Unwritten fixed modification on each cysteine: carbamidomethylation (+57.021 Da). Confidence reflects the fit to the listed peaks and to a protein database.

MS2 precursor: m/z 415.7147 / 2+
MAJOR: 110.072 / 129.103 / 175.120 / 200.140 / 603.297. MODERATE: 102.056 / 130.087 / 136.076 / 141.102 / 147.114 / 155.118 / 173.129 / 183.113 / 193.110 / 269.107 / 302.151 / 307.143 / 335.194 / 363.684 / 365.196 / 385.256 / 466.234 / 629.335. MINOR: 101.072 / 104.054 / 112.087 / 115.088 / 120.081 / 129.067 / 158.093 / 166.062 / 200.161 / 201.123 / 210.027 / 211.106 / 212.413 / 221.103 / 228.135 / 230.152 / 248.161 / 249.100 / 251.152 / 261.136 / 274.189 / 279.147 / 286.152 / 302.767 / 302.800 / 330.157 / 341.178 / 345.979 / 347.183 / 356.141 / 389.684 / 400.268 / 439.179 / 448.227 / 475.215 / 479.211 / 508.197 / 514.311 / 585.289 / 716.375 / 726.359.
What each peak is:
m/z 147.114: y1 +K
m/z 248.161: y2 +T
m/z 335.194: y3 +S
m/z 466.234: y4 +M
m/z 603.297: y5 +H
m/z 302.151: y5 2+
m/z 716.375: y6 +I
m/z 228.135: b2 +NI
m/z 365.196: b3 +H
m/z 129.103: y1-H2O
m/z 130.087: y1-NH3
m/z 230.152: y2-H2O
m/z 448.227: y4-H2O
m/z 585.289: y5-H2O
m/z 211.106: b2-NH3
m/z 347.183: b3-H2O
m/z 479.211: b4-NH3
m/z 200.140: a2
m/z 251.152: internal IH
m/z 269.107: internal HM
m/z 356.141: internal HMS
m/z 104.054: M immonium
m/z 110.072: H immonium
Proposed peptide: NIHMSTK 99%
Modifications: none | Formula: C34H59N11O11S | Calculated mass: 829.4116 Da | Mass error: +3.9 ppm | Share of listed intensity explained: 60% | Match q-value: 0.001 | Measured neutral mass: 829.415 Da | Specificity: one end was not made by the enzyme | Stretches of unproven order: none

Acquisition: Species in the dataset: Mus musculus and Rattus norvegicus. Proteins were digested with trypsin. Which fragmentation method? HCD.